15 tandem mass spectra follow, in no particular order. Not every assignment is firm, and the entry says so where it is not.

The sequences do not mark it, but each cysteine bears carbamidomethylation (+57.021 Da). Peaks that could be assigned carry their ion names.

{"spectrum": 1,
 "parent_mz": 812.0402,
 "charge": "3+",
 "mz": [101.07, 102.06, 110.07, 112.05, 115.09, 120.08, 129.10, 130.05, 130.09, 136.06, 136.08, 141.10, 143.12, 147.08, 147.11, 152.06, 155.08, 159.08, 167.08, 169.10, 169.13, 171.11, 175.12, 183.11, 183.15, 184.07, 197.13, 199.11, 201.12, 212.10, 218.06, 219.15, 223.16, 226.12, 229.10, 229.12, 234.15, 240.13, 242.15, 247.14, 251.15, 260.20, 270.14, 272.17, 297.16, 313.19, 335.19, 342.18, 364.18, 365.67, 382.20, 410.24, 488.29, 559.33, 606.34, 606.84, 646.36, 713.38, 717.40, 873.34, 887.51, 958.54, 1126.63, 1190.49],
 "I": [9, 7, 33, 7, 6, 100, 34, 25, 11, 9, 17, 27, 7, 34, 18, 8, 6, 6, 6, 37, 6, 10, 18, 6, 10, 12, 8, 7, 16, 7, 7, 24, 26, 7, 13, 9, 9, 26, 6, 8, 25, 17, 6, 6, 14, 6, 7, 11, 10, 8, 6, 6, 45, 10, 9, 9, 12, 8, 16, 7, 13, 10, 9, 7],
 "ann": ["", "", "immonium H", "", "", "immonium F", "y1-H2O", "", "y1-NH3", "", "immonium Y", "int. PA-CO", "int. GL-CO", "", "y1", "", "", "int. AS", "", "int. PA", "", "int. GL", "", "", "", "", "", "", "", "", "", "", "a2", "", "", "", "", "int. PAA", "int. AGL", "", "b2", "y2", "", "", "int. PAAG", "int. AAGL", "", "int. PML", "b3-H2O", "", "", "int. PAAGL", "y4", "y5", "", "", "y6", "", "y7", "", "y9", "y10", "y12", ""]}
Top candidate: HIMSGSYDSFT[+79.9663]PAAGLASAPMLK selected as M+2, outside chance; HIMSGS[+79.9663]YDSFTPAAGLASAPMLK selected as M+2, outside chance; HIMS[+79.9663]GSYDSFTPAAGLASAPMLK selected as M+2, outside chance; HIMSGSYDS[+79.9663]FTPAAGLASAPMLK selected as M+2, outside chance
Same sequence; the site is what is uncertain.
Source protein: Serine/threonine-protein kinase apg-1 (apg-1, Q7RX99)
Taxon: Neurospora crassa
Observed mass: 2433.099 Da (M+2 peak)

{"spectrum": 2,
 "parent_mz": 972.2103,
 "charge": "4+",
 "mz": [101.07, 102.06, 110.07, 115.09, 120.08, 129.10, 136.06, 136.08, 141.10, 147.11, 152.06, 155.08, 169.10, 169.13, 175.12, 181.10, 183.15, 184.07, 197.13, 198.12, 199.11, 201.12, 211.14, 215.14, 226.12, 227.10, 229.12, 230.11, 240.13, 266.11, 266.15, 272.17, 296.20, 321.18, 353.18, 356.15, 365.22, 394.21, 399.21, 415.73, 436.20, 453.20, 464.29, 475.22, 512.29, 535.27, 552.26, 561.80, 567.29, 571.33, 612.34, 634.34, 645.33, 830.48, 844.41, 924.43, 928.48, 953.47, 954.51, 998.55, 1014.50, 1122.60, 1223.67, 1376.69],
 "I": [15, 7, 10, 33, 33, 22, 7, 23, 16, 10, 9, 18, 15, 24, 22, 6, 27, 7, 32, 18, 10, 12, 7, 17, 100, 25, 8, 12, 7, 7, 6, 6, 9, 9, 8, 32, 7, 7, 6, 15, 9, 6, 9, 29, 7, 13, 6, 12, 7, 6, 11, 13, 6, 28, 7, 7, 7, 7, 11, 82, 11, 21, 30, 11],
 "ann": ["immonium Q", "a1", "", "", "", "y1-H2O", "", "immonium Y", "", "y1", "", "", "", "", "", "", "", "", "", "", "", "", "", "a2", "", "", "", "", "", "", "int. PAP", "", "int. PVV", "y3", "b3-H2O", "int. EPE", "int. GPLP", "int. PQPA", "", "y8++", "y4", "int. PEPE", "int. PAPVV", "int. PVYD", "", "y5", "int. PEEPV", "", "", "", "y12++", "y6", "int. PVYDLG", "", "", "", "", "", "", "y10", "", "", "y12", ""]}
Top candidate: ELQGDEKEDT[+79.9663]PEPEEPVYDLGPLPQPAPVVVDSSK selected as M+2, uncertain; ELQGDEKEDTPEPEEPVY[+79.9663]DLGPLPQPAPVVVDSSK selected as M+2, outside chance
Same sequence; the site is what is uncertain.
Observed mass: 3884.812 Da (M+2 peak)

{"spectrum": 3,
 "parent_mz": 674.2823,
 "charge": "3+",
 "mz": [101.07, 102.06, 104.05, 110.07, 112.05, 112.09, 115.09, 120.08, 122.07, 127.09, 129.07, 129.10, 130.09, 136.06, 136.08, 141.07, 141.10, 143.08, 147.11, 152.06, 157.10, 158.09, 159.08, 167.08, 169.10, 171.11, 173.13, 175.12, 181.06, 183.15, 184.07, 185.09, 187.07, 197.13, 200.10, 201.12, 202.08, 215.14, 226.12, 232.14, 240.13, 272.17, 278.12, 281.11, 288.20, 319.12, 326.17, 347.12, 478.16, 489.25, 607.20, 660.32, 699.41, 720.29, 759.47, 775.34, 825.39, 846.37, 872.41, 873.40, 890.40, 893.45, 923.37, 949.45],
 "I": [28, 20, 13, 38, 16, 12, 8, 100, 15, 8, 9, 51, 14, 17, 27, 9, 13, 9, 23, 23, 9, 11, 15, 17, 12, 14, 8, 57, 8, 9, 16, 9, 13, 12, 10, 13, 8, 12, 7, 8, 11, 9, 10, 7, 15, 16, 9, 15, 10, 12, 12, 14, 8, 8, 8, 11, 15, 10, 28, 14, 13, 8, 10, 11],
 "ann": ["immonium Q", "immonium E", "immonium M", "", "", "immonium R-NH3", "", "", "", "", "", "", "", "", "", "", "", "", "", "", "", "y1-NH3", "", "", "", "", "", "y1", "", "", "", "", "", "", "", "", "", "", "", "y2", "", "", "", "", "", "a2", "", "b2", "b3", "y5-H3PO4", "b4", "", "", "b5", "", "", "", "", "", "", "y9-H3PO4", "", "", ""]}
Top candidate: CWMELAQLGENTS[+79.9663]TSGR selected as M+1, uncertain; CWMELAQLGENTST[+79.9663]SGR selected as M+1, outside chance; CWMELAQLGENTSTS[+79.9663]GR selected as M+1, outside chance; CWMELAQLGENT[+79.9663]STSGR selected as M+1, outside chance
Same sequence; the site is what is uncertain.
Observed mass: 2019.825 Da (M+1 peak)

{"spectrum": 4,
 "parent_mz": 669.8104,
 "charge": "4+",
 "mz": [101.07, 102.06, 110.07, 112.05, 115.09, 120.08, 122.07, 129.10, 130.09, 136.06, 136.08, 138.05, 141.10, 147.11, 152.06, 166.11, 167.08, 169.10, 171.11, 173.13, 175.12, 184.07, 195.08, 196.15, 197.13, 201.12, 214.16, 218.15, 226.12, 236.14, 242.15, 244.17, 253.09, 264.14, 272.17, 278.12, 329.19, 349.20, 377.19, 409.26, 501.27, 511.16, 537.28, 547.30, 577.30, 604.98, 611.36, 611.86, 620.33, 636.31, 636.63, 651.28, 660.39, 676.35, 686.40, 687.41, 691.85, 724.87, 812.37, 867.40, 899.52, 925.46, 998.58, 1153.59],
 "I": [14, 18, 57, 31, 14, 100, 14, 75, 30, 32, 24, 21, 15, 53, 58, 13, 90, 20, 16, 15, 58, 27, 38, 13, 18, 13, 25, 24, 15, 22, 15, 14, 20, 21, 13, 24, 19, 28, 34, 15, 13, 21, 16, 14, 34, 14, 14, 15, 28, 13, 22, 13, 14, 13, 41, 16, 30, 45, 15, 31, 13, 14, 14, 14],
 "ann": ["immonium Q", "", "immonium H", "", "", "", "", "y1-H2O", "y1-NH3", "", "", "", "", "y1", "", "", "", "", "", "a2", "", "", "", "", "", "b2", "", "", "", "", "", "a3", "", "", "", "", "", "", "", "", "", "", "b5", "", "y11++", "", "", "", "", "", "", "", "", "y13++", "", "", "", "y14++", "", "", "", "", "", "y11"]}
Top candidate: LSAHQS[+79.9663]N[+0.9840]GAPSPPPTPACSGHQLGVK, uncertain
Observed mass: 2675.212 Da

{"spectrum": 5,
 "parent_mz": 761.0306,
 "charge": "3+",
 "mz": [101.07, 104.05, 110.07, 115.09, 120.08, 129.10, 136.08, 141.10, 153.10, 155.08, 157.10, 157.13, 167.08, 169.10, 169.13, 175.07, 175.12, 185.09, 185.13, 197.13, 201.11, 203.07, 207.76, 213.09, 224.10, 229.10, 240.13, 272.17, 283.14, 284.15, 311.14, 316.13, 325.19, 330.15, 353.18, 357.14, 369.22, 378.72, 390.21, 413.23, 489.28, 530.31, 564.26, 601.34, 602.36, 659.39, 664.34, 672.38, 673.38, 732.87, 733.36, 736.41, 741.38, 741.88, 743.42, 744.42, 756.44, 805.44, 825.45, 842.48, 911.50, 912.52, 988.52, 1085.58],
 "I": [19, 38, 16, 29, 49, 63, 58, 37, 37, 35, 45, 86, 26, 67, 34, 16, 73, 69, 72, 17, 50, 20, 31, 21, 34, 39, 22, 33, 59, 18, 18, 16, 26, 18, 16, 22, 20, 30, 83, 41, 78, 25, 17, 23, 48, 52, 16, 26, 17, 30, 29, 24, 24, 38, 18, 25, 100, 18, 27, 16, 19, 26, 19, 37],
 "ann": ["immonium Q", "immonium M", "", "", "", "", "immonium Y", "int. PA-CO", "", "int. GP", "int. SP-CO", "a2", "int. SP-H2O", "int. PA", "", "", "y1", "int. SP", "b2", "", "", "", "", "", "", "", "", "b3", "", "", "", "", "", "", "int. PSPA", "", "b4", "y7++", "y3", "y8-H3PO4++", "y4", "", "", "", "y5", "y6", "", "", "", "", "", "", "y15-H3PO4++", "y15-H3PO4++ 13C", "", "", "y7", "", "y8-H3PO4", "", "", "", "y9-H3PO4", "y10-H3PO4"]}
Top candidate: AISPM[+15.9949]PSPANGGPYS[+79.9663]PGLVSQR selected as M+2, probable
Modified residues: oxidation on M5 and phosphorylation on S15
Source protein: Glucan synthesis regulatory protein (cot-2, P38678)
Taxon: Neurospora crassa
Observed mass: 2280.070 Da (M+2 peak)

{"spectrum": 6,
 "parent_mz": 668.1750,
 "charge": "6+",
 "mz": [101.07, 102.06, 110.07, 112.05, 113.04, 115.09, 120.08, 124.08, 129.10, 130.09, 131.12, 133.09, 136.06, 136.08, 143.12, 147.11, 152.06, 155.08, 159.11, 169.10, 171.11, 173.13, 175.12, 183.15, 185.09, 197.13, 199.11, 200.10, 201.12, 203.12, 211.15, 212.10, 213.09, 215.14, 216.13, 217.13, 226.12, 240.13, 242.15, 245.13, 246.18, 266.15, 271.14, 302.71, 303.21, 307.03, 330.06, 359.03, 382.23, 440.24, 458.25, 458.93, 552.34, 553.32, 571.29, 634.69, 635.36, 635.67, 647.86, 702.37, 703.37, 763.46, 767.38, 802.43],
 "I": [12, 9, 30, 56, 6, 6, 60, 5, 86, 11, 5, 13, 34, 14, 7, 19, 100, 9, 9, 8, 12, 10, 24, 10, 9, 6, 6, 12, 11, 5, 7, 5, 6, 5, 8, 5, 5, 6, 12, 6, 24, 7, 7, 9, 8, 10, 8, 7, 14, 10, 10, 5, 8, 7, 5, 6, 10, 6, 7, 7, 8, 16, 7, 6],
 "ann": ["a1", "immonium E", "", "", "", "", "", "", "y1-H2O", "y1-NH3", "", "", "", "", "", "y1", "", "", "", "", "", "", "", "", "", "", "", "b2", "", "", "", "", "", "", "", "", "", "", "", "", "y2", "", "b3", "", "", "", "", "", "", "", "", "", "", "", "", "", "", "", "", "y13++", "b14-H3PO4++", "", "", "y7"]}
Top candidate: QAAQT[+79.9663]VADVKSPVQQTKPSPAPTSTTADSKVESKPDVK selected as M+2, outside chance; QAAQTVADVKS[+79.9663]PVQQTKPSPAPTSTTADSKVESKPDVK selected as M+2, outside chance; QAAQTVADVKSPVQQTKPS[+79.9663]PAPTSTTADSKVESKPDVK selected as M+2, outside chance
Same sequence; the site is what is uncertain.
Observed mass: 4003.006 Da (M+2 peak)

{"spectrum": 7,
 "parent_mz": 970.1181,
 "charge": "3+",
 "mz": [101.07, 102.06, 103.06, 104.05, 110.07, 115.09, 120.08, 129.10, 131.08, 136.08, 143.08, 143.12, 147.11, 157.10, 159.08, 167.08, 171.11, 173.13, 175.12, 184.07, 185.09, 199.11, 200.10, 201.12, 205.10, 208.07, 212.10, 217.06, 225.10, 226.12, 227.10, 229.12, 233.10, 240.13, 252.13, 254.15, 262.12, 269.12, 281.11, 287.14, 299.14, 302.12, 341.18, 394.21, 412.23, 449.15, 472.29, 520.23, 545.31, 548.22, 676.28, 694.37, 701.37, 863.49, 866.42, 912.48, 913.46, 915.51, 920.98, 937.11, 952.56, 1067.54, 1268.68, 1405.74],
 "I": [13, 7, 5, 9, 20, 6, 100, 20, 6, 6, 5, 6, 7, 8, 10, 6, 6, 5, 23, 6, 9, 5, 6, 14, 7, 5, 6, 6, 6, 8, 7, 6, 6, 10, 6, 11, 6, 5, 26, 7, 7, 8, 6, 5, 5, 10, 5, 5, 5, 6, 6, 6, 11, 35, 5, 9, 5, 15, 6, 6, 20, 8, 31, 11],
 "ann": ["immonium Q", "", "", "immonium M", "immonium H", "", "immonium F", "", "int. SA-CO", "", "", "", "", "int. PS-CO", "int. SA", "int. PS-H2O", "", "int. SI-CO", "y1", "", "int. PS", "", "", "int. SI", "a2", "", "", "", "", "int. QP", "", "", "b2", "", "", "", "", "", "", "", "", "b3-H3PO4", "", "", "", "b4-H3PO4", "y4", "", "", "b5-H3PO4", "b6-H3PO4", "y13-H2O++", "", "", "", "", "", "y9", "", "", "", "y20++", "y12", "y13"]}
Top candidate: TMS[+79.9663]M[+15.9949]VQPSSASWIHPQQPAGFAPSIR selected as M+1, favoured; T[+79.9663]MSM[+15.9949]VQPSSASWIHPQQPAGFAPSIR selected as M+1, outside chance
Same sequence; the site is what is uncertain.
Observed mass: 2907.332 Da (M+1 peak)

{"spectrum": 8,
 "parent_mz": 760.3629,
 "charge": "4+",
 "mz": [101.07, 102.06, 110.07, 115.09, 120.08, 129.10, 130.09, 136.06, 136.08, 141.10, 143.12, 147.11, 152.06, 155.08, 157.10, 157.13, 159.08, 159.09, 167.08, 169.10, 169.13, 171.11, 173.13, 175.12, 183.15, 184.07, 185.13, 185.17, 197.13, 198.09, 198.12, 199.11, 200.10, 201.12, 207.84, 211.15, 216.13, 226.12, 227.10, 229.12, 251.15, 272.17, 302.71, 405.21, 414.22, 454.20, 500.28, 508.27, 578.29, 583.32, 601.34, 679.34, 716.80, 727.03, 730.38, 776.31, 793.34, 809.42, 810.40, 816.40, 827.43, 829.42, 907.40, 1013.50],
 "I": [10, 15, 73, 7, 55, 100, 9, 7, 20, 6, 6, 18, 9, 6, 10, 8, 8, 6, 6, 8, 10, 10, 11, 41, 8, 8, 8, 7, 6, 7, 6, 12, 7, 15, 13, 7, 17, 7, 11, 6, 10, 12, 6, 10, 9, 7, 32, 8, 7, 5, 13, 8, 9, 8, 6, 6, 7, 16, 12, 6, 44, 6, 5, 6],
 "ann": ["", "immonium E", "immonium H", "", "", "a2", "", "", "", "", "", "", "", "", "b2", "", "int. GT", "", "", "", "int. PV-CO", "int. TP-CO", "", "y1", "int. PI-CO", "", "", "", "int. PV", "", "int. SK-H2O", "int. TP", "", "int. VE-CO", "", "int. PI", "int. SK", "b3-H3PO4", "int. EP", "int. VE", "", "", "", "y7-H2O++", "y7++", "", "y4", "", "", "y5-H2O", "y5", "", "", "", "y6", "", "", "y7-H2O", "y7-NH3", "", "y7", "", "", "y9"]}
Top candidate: GVS[+79.9663]PRPIEGTGASKPSGHNNGEPETPVER selected as M+2, favoured; GVSPRPIEGTGAS[+79.9663]KPSGHNNGEPETPVER selected as M+2, outside chance
Same sequence; the site is what is uncertain.
Observed mass: 3037.422 Da (M+2 peak)

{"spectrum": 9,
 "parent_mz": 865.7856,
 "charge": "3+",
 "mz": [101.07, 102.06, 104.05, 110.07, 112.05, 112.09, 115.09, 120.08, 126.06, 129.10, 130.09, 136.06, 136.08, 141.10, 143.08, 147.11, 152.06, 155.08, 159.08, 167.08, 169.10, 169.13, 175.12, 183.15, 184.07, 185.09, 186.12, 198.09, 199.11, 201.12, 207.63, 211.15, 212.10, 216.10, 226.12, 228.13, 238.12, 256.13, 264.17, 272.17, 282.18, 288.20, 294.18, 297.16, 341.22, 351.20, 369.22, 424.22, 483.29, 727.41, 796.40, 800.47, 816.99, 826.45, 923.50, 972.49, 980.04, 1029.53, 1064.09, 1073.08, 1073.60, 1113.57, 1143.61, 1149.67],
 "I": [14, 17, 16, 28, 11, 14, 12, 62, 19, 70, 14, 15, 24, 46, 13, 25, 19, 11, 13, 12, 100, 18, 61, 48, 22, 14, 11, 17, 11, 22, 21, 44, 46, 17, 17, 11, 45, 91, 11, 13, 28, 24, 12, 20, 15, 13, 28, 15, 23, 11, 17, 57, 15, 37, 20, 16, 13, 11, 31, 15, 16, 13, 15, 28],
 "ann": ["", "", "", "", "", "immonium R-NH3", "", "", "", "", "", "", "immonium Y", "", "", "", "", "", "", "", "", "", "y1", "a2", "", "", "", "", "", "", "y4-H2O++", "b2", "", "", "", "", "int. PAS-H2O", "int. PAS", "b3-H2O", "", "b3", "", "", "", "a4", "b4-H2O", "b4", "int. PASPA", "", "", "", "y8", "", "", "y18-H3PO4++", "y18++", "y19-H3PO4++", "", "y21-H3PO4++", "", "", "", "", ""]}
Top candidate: IPASPAISTSALYSPRT[+79.9663]PLSAASVR selected as M+2, uncertain; IPASPAISTSALYS[+79.9663]PRTPLSAASVR selected as M+2, outside chance; IPASPAISTS[+79.9663]ALYSPRTPLSAASVR selected as M+2, outside chance; IPASPAIS[+79.9663]TSALYSPRTPLSAASVR selected as M+2, outside chance
Same sequence; the site is what is uncertain.
Source protein: Uncharacterized protein (NCU03035, Q7SDH3)
Taxon: Neurospora crassa
Observed mass: 2594.335 Da (M+2 peak)

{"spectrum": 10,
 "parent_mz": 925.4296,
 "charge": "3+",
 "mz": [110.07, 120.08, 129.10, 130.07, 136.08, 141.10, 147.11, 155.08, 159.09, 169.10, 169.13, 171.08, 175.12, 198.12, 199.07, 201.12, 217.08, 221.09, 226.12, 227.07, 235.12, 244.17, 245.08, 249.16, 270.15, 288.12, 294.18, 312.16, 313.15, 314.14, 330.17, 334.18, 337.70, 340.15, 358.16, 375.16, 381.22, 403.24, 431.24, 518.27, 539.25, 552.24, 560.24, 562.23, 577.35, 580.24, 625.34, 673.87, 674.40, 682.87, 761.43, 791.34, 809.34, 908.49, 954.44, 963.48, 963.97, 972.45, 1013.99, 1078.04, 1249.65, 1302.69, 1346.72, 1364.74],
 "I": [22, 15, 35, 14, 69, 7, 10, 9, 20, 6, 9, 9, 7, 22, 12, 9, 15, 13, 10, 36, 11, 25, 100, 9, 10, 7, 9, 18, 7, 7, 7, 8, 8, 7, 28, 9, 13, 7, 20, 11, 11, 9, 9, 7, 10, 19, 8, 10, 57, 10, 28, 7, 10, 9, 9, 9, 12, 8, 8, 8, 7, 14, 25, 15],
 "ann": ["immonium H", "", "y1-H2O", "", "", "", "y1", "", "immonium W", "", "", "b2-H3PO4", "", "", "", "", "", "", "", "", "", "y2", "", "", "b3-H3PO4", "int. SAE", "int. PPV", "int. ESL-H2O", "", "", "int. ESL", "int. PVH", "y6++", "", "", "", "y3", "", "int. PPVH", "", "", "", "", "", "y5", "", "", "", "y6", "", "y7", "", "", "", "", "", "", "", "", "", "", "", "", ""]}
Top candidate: TS[+79.9663]VSAESLKPVTDN[+0.9840]SDNWSPPVHPK selected as M+1, uncertain; TS[+79.9663]VSAESLKPVTDNSDN[+0.9840]WSPPVHPK selected as M+1, outside chance; TS[+79.9663]VSAESLKPVTDNSDNWSPPVHPK selected as M+2, outside chance
The 1 Da shift has two readings: isotope or deamidation.
Observed mass: 2773.267 Da (M+1 peak)

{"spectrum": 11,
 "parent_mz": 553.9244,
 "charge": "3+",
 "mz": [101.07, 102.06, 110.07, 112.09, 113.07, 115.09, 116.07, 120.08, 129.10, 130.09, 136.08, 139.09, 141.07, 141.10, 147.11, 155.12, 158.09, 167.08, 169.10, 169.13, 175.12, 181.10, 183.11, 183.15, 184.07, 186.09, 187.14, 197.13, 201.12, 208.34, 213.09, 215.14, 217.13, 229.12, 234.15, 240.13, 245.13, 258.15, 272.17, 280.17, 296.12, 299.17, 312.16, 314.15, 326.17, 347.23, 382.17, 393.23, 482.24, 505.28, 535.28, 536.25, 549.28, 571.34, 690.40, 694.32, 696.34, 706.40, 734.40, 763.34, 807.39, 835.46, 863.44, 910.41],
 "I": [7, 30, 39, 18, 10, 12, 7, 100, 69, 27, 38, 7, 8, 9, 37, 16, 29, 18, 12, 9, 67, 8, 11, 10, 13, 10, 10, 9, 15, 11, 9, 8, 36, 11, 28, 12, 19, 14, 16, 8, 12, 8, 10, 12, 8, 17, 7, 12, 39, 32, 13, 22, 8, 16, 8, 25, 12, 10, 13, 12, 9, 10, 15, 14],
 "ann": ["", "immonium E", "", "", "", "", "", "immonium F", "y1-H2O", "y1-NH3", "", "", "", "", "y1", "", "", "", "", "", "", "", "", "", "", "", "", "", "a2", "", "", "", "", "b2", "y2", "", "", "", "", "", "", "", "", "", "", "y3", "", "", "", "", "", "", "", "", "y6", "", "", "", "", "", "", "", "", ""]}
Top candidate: LDAPS[+79.9663]EFEETIISK selected as M+1, uncertain; LDAPSEFEET[+79.9663]IISK selected as M+1, outside chance
Same sequence; the site is what is uncertain.
Observed mass: 1658.751 Da (M+1 peak)

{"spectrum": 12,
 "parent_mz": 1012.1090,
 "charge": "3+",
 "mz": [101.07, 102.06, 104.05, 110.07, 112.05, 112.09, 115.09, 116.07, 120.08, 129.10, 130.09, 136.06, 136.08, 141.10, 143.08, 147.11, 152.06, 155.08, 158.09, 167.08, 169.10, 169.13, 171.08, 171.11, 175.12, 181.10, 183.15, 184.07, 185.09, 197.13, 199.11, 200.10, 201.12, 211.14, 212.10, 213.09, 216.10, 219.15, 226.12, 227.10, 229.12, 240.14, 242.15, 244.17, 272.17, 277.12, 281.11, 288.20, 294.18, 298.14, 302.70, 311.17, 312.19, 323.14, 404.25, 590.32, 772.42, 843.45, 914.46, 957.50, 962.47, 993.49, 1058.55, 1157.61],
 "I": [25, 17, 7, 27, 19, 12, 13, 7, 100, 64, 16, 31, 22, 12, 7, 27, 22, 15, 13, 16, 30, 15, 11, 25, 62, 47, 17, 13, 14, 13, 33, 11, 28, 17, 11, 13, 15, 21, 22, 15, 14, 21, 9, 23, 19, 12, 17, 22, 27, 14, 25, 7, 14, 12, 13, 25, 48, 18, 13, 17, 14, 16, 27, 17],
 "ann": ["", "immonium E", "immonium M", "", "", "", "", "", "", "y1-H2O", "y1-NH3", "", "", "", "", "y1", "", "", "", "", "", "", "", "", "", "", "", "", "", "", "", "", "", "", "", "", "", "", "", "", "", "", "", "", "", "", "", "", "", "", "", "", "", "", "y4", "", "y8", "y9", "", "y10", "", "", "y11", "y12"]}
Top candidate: DDDS[+79.9663]DSM[+15.9949]TSSSVELPTIVTNAPEAASGLK selected as M+1, outside chance; DDDSDS[+79.9663]M[+15.9949]TSSSVELPTIVTNAPEAASGLK selected as M+1, outside chance; DDDSDSM[+15.9949]TSSSVELPT[+79.9663]IVTNAPEAASGLK selected as M+1, outside chance; DDDSDSM[+15.9949]TS[+79.9663]SSVELPTIVTNAPEAASGLK selected as M+1, outside chance
Same sequence; the site is what is uncertain.
Observed mass: 3033.305 Da (M+1 peak)

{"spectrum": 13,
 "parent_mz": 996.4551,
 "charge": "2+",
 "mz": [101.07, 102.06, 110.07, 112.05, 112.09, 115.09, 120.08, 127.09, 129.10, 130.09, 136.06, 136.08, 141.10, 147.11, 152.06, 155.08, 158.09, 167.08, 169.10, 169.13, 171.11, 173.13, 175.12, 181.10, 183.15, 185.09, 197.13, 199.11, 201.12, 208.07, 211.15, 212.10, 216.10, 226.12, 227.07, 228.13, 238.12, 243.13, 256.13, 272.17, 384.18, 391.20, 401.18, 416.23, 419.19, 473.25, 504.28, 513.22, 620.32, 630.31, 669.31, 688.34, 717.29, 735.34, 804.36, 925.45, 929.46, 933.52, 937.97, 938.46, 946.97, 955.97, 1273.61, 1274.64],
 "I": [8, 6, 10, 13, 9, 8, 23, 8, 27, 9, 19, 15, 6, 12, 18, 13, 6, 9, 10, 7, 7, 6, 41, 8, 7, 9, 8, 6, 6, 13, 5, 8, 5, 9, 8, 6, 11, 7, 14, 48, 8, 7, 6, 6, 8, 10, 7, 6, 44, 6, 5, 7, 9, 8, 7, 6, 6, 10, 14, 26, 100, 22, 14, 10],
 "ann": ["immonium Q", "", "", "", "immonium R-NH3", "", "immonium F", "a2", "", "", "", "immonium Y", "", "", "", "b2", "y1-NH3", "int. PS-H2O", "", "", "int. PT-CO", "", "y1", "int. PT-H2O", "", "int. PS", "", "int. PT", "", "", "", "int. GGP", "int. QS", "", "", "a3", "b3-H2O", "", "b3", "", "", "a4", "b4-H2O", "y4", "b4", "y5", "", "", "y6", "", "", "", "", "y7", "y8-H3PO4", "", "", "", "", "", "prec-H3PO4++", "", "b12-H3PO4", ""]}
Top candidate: GPTYIQSVSRS[+79.9663]DFGGPSR selected as M+1, uncertain; GPTYIQSVS[+79.9663]RSDFGGPSR selected as M+1, outside chance; GPTYIQS[+79.9663]VSRSDFGGPSR selected as M+1, outside chance
Same sequence; the site is what is uncertain.
Source protein: Uncharacterized protein (NCU02972, Q1K949)
Taxon: Neurospora crassa
Observed mass: 1990.896 Da (M+1 peak)

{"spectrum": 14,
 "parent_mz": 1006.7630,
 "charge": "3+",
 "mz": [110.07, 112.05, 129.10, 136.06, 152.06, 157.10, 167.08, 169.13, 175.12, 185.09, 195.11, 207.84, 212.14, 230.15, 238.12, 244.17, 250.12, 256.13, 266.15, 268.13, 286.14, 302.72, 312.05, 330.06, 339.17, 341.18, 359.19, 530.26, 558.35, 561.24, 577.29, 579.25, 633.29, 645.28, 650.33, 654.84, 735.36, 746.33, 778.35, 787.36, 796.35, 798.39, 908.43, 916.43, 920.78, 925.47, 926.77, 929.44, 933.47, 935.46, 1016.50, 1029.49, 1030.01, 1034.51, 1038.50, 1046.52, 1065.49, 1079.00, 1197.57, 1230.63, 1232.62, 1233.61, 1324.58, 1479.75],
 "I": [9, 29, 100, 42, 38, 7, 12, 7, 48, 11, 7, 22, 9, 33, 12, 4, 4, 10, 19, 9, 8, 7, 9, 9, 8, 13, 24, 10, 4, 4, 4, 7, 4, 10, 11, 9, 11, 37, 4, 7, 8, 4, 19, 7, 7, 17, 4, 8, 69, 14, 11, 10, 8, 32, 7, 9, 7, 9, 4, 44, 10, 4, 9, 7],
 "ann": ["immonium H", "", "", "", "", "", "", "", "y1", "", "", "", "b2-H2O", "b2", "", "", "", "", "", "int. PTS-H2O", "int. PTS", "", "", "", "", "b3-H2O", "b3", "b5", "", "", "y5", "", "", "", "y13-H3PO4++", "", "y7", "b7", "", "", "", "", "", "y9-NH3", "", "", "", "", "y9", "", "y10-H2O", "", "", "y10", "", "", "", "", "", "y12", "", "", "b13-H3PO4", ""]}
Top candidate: TKEGNTDPSSTS[+79.9663]HPTS[+79.9663]PVTPTSASSLDR selected as M+1, outside chance; TKEGNTDPS[+79.9663]STSHPTS[+79.9663]PVTPTSASSLDR selected as M+1, outside chance; TKEGNTDPSSTSHPT[+79.9663]S[+79.9663]PVTPTSASSLDR selected as M+1, outside chance; TKEGNTDPSS[+79.9663]TSHPTS[+79.9663]PVTPTSASSLDR selected as M+1, outside chance
Same sequence; the site is what is uncertain.
Observed mass: 3017.267 Da (M+1 peak)

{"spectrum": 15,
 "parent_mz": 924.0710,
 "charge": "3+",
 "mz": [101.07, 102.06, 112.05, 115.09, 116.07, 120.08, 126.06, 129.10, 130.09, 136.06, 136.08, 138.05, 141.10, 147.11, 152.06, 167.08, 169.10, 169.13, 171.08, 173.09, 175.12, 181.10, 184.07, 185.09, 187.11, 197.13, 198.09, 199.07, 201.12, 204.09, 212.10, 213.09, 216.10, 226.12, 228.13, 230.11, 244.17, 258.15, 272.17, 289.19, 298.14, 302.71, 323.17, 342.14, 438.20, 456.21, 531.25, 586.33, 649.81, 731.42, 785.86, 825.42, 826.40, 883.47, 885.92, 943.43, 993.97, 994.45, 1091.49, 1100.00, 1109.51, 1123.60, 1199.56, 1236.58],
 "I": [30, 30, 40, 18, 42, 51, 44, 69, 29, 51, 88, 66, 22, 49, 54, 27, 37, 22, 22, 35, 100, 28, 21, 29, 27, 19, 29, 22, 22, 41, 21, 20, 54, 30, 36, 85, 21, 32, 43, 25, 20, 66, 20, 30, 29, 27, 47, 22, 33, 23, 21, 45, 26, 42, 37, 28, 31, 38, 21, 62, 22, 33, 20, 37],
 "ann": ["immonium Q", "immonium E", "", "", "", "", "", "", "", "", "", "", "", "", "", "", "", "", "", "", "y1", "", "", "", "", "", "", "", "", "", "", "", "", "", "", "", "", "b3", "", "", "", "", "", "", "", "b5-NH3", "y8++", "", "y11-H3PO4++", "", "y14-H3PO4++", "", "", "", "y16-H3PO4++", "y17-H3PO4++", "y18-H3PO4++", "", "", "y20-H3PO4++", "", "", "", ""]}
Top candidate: SGINTPDTDSLSGQPAS[+79.9663]PCEACLRR selected as M+1, outside chance
Observed mass: 2769.191 Da (M+1 peak)

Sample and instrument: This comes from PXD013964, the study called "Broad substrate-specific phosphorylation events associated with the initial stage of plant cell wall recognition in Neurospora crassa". The analysed material came from Neurospora crassa. The protein sample was treated with trypsin for digestion. Instrument | Q Exactive.